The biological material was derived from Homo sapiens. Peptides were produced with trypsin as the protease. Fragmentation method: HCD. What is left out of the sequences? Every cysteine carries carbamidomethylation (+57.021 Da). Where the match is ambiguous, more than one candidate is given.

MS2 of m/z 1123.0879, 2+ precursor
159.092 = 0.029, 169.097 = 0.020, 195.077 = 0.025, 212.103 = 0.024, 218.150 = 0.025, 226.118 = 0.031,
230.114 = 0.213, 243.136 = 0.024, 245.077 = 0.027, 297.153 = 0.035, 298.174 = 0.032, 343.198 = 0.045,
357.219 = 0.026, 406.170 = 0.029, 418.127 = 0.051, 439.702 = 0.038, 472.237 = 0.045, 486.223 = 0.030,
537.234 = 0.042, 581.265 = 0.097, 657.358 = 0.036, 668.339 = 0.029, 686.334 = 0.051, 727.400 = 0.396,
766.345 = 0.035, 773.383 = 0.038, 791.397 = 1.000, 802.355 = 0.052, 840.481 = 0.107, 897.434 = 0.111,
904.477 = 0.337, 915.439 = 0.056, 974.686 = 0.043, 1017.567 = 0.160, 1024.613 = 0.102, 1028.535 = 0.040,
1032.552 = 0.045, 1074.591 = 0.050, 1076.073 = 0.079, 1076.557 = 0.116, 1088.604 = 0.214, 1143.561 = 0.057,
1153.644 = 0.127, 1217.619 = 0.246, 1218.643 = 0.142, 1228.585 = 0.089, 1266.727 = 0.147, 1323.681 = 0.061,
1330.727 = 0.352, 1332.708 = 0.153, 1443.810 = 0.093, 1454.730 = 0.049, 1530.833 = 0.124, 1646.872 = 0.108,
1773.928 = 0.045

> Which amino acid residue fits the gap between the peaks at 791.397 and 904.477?
The gap equals 113.080 and corresponds to leucine or isoleucine (L/I), which has a residue mass of 113.084.

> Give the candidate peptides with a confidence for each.
#1 TQLEQDSIIEALLPLSM[+15.9949]EAK (confidence 0.99)

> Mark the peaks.
218.150: y2; 581.265: y5; 791.397: y7; 904.477: y8; 1017.567: y9; 1088.604: y10; 1330.727: y12; 1443.810: y13; 1530.833: y14; 1773.928: y16; 230.114: b2; 343.198: b3; 472.237: b4; 802.355: b7; 915.439: b8; 1028.535: b9; 1228.585: b11; 727.400: y7-CH4SO; 773.383: y7-H2O; 840.481: y8-CH4SO; 1153.644: y11-CH4SO; 1266.727: y12-CH4SO; 657.358: y12-NH3^2+; 212.103: b2-H2O; 897.434: b8-H2O; 1323.681: b12-H2O; 1646.872: b15-H2O; 243.136: internal-LE; 298.174: internal-PLS

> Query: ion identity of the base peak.
Peak m/z 791.397 -> y7: the last 7 residues (PLSMEAK), charge 1+.

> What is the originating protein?
Ras-responsive element-binding protein 1 (RREB1, Q92766), residues 594 to 613.

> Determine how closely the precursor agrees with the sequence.
The expected m/z is 1123.0852, making the error +2.4 ppm.

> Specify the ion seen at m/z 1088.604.
The ion y10 gives the peak at m/z 1088.604; it corresponds to the last 10 residues (ALLPLSMEAK), charge 1+.